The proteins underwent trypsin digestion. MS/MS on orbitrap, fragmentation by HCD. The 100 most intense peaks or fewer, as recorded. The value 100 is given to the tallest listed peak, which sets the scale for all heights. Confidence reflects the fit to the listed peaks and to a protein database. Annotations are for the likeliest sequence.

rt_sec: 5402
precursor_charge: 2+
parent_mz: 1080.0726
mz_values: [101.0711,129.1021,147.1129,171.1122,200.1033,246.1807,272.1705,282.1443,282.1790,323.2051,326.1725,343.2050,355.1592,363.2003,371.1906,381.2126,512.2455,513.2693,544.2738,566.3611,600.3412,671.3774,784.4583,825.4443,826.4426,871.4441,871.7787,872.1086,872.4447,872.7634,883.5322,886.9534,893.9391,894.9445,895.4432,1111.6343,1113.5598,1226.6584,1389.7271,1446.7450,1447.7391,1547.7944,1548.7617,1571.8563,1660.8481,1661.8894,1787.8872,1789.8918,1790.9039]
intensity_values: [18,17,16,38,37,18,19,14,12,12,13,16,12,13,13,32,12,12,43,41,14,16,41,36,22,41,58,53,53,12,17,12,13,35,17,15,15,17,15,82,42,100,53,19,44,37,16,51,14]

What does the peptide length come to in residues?
Peptide length = 21 residues.

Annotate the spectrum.
- y(2), 272.1705
- y(3), 343.2050
- y(6), 600.3412
- y(7), 671.3774
- y(8), 784.4583
- y(9), 883.5322
- y(11), 1111.6343
- y(12), 1226.6584
- y(13), 1389.7271
- y(14), 1446.7450
- y(15), 1547.7944
- y(17), 1789.8918
- b(2), 171.1122
- b(16), 1660.8481
- y(17)-17^2, 886.9534
- QEL internal, 371.1906
- imm Q, 101.0711
- y(14) 13C, 1447.7391
- y(17) 13C, 1790.9039

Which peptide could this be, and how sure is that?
{"VAAQELTGYDEVVLATGVAPR": "99%"}